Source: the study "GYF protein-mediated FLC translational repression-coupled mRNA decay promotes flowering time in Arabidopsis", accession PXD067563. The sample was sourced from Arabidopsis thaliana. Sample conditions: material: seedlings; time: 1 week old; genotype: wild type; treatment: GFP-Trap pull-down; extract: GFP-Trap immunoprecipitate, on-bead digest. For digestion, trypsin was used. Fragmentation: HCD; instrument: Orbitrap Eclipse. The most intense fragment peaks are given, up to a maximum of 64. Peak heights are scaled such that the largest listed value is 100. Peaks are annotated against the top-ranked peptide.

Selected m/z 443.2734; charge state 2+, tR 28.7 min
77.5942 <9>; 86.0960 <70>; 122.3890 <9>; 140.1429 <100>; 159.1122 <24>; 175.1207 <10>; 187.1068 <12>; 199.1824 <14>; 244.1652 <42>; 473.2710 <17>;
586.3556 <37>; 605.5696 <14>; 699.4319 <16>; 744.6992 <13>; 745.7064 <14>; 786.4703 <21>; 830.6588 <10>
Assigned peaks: 244.1652 y2, 473.2710 y4, 586.3556 y5, 699.4319 y6, 786.4703 y7, 187.1068 b2, 159.1122 a2, 86.0960 imm(L/I)
Candidate peptides:
  VSILTQPK: high, 99%
Modifications: none; Chemical formula: C40H72N10O12; Calculated mass: 884.5331 Da; Mass error: -1.0 ppm; Share of listed intensity explained: 55%; Cleavages seen: 5 of 7; Precursor neutral mass: 884.532 Da